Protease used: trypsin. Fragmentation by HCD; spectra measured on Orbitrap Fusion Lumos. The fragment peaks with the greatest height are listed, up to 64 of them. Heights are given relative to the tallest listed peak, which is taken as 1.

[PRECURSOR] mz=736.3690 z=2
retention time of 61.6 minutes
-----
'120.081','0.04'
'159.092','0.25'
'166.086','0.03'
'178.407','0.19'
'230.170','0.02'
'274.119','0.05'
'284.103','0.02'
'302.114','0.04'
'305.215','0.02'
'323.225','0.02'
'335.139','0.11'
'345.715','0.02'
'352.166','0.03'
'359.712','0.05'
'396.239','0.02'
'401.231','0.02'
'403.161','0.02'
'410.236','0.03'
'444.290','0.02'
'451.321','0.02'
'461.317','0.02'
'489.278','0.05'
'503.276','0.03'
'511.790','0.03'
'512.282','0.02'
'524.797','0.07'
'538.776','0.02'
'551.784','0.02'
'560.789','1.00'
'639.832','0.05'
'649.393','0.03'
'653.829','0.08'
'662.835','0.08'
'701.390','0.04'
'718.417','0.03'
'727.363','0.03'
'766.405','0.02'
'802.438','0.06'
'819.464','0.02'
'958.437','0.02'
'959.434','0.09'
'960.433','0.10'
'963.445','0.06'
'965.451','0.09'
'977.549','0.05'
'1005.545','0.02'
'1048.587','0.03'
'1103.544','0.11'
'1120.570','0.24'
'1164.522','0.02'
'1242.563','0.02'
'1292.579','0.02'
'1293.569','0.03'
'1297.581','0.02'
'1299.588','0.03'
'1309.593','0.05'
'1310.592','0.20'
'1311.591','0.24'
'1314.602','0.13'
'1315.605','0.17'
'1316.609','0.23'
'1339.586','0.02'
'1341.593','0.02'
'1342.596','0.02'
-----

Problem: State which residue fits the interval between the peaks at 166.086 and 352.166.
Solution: The spacing comes out at 186.080. That corresponds to tryptophan (W), residue mass 186.079.

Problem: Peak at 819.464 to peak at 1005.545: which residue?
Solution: The two peaks differ by 186.081; this matches tryptophan (W), residue mass 186.079.

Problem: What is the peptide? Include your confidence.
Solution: [TMTpro]-RQETWDWF [99%]

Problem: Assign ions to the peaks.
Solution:
Imm-F: 120.081
Imm-W: 159.092
y1: 166.086
WD-28 internal: 274.119
WD internal: 302.114
cleaved tag: 305.215
y2: 352.166
b4-18^2: 401.231
TWD internal: 403.161
b4^2: 410.236
b1: 461.317
b5^2: 503.276
b6-18^2: 551.784
b6^2: 560.789
b7^2: 653.829
b3-17: 701.390
b3: 718.417
precursor-18^2: 727.363
b4-17: 802.438
b4: 819.464
a5: 977.549
b5: 1005.545
b6-17: 1103.544
b6: 1120.570

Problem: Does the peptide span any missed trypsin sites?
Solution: The missed-cleavage count is 1, with no cut after R1.

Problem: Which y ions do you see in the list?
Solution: y1 and y2.

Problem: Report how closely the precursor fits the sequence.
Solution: Calculated m/z: 736.3681; error: +1.2 ppm.